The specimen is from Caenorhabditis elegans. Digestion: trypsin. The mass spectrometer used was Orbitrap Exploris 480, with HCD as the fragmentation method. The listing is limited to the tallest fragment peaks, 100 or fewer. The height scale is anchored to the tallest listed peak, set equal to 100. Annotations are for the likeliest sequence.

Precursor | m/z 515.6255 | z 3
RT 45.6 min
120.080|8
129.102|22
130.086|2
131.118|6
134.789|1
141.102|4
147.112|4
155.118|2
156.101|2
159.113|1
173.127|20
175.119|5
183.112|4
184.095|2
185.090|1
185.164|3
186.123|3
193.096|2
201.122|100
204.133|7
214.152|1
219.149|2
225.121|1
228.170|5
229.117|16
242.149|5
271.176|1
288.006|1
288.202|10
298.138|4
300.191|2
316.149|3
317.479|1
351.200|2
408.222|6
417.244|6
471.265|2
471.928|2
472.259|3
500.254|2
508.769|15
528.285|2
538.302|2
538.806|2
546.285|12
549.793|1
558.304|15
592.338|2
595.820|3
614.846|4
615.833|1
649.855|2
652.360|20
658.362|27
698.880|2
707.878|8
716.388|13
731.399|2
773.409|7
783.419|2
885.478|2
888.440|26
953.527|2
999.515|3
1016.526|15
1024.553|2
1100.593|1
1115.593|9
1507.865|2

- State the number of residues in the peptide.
  Length: 14 residues.

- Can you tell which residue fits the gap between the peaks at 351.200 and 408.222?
  Delta = 57.022; match: glycine (G) (residue mass 57.021).

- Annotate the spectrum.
  - y1-H2O, 129.102
- y12 2+, 652.360
- y13 2+, 716.388
- immonium F, 120.080
- y13-NH3 2+, 707.878
- y2, 204.133
- y4, 408.222
- b2, 242.149
- y1, 147.112
- y11 2+, 595.820
- y2-H2O, 186.123
- b9, 1024.553
- y10 2+ 13C, 538.806
- y1-NH3, 130.086
- y6, 592.338
- y10 2+, 538.302
- b8, 953.527
- y3, 351.200
- b2-NH3, 225.121
- a2, 214.152

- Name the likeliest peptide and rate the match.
  IQLDRPVMAIGFGK, probability 0.99

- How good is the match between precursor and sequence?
  The m/z calculates to 515.6254, so the error is +0.1 ppm.

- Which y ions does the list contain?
  y1, y2, y3, y4, y6, y10, y11, y12 and y13.

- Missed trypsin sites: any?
  No.